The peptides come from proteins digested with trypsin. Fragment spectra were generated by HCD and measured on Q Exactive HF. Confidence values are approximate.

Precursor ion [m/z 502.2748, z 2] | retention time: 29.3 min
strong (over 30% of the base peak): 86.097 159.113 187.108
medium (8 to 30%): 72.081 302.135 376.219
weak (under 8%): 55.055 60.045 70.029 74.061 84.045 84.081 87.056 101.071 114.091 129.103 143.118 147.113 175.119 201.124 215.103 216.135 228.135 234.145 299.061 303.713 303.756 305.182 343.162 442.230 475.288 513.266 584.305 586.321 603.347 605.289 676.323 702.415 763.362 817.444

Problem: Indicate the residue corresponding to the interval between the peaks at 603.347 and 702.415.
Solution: Taking the difference yields 99.068, in agreement with valine (V), residue mass 99.068.

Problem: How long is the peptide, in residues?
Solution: Residues: 10.

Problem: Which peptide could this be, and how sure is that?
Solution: SVDVQVAASK (prob. 99%)

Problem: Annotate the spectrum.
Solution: 60.045 [a1], 72.081 [V immonium], 84.045 [Q-NH3 immonium], 84.081 [K-NH3 immonium], 101.071 [Q immonium], 129.103 [y1-H2O], 147.113 [y1], 159.113 [a2], 187.108 [b2], 215.103 [internal VD], 216.135 [y2-H2O], 228.135 [internal VQ], 234.145 [y2], 302.135 [b3], 305.182 [y3], 343.162 [internal DVQ], 376.219 [y4], 442.230 [internal VDVQ], 475.288 [y5], 586.321 [y6-NH3], 603.347 [y6], 702.415 [y7], 817.444 [y8]

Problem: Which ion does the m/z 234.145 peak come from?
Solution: Ion: y2. m/z: 234.145. Corresponds to the last 2 residues (SK), charge 1+.

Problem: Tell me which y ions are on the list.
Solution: y1, y2, y3, y4, y5, y6, y7 and y8.

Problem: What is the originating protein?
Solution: D-alanyl-D-alanine carboxypeptidase (DacC) (R53137_KAKDMLNK_01400, A0ABN9Z323), residues 369 to 378.

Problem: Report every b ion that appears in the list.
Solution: b2 and b3.